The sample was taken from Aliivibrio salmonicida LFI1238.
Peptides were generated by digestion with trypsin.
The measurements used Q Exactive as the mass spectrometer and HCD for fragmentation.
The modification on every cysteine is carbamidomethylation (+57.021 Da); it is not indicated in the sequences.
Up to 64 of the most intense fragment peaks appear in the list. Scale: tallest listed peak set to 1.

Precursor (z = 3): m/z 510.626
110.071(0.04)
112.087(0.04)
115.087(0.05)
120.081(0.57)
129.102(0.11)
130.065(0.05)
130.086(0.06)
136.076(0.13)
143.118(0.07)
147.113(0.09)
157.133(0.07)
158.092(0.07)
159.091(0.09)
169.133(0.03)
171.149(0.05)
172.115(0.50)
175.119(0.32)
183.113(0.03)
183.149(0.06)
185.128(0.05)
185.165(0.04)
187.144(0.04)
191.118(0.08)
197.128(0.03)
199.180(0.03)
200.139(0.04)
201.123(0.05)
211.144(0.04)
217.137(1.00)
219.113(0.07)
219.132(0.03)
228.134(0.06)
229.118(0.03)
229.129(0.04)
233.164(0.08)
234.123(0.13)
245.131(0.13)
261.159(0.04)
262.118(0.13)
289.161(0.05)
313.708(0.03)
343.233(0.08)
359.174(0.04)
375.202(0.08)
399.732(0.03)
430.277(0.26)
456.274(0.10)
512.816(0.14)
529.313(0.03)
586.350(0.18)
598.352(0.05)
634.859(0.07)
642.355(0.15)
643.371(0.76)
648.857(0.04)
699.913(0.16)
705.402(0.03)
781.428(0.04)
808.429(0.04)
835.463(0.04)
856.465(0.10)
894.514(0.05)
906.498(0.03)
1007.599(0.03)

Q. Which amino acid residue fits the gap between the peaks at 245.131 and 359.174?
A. Difference 114.043, in line with asparagine (N) (residue mass 114.043).

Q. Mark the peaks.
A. 175.12 is y1, 430.28 is y4, 642.36 is y6, 399.73 is y7^2+, 456.27 is y8^2+, 512.82 is y9^2+, 586.35 is y10^2+, 643.37 is y11^2+, 699.91 is y12^2+, 245.13 is b2, 359.17 is b3, 158.09 is y1-NH3, 229.13 is y2-NH3, 781.43 is y7-NH3, 894.51 is y8-NH3, 1007.60 is y9-NH3, 634.86 is y11-NH3^2+, 217.14 is a2, 157.13 is internal-IA-CO, 185.13 is internal-IA, 200.14 is internal-IN-CO, 201.12 is internal-DI-CO, 228.13 is internal-IN, 229.12 is internal-DI, 233.16 is internal-FL-CO, 234.12 is internal-NF-CO, 261.16 is internal-FL, 262.12 is internal-NF, 375.20 is internal-INF, 112.09 is immonium R-NH3, 120.08 is immonium F

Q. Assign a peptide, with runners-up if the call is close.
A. MINFLLRPDIAAR [firm]

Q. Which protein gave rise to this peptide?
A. Putrescine-binding periplasmic protein (potD, B6ELV0), residues 292 to 304.

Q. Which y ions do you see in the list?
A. y1, y4, y6, y7, y8, y9, y10, y11 and y12.

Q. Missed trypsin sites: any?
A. No missed cleavages.

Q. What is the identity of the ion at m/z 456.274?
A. Peak m/z 456.274 -> y8^2+: the last 8 residues (LRPDIAAR), charge 2+.